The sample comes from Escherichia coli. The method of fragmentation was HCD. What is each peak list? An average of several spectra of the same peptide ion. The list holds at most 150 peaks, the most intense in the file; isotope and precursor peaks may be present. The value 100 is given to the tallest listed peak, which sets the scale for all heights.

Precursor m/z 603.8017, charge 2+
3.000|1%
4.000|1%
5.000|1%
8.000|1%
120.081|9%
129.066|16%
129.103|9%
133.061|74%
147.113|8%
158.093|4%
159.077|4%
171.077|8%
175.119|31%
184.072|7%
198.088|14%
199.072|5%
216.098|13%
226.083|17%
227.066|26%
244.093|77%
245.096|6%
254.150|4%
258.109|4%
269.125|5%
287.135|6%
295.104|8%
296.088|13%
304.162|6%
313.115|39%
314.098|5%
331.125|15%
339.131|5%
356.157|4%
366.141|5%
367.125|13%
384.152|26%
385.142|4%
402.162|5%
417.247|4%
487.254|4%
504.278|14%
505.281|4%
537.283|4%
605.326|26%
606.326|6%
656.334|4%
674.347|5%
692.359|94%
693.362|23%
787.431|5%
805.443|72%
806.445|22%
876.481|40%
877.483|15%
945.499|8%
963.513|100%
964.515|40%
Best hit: N(deam)QSALSTSIER
How sure: 99%
Next best: none
PTMs: deamidation on N1; Monoisotopic mass: 1205.5888 Da; Explained intensity: 75%; Cleavages seen: 8 of 10
Identified fragments: 963.513 y9, 692.359 y6, 244.093 b2, 805.443 y7, 964.515 y9 13C, 876.481 y8, 313.115 b3-H2O, 175.119 y1, 227.066 b2-NH3, 384.152 b4-H2O, 693.362 y6 13C, 806.445 y7 13C, 226.083 b2-H2O, 331.125 b3, 877.483 y8 13C, 504.278 y4, 216.098 a2, 945.499 y9-H2O, 287.135 y2-NH3, 245.096 b2 13C, 304.162 y2, 314.098 b3-NH3, 402.162 b4, 674.347 y6-H2O, 787.431 y7-H2O, 417.247 y3, 159.077 int(SA), 537.283 y10-H2O++, 487.254 y4-NH3, 158.093 y1-NH3, 505.281 y4 13C